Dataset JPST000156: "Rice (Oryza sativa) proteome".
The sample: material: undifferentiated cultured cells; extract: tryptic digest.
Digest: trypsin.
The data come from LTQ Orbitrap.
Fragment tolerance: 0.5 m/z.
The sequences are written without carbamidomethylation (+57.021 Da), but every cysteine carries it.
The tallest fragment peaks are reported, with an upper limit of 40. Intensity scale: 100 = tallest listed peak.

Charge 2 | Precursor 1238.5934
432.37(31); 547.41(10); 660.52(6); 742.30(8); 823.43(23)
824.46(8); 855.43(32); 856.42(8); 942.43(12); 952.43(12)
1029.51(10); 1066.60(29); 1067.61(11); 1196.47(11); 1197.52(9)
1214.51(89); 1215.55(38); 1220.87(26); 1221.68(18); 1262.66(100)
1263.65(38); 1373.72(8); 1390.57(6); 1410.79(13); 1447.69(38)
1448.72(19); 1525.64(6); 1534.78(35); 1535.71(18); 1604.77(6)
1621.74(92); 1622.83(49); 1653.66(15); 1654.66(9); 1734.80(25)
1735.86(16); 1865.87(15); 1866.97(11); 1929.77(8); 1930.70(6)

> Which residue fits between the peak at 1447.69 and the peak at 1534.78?
The spacing of 87.09 matches serine (S), whose residue mass is 87.03.

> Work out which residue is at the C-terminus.
Arginine, written R.

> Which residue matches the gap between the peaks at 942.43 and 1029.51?
Gap of 87.08 observed, consistent with residue mass 87.03 for serine (S).

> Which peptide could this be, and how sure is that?
* FKDGYMISSGQPVNEYIDSAVR | 99%

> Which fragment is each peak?
432.37	y4
547.41	y5
660.52	y6
823.43	y7
952.43	y8
1066.60	y9
1262.66	y11
1390.57	y12
1447.69	y13
1534.78	y14
1621.74	y15
1734.80	y16
1865.87	y17
742.30	b6
855.43	b7
942.43	b8
1029.51	b9
1214.51	b11
1410.79	b13
1653.66	b15
1929.77	b17
1373.72	y12-NH3
1604.77	y15-NH3
1196.47	b11-H2O
824.46	y7 isotope
856.42	b7 isotope
1067.61	y9 isotope
1215.55	b11 isotope
1263.65	y11 isotope
1448.72	y13 isotope
1535.71	y14 isotope
1622.83	y15 isotope
1654.66	b15 isotope
1735.86	y16 isotope
1866.97	y17 isotope
1930.70	b17 isotope

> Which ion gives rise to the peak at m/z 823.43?
m/z 823.43 represents y7, namely the last 7 residues (YIDSAVR), charge 1+.

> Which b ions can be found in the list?
b6, b7, b8, b9, b11, b13, b15 and b17.

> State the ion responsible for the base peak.
The ion y11 accounts for m/z 1262.66: the last 11 residues (PVNEYIDSAVR), charge 1+.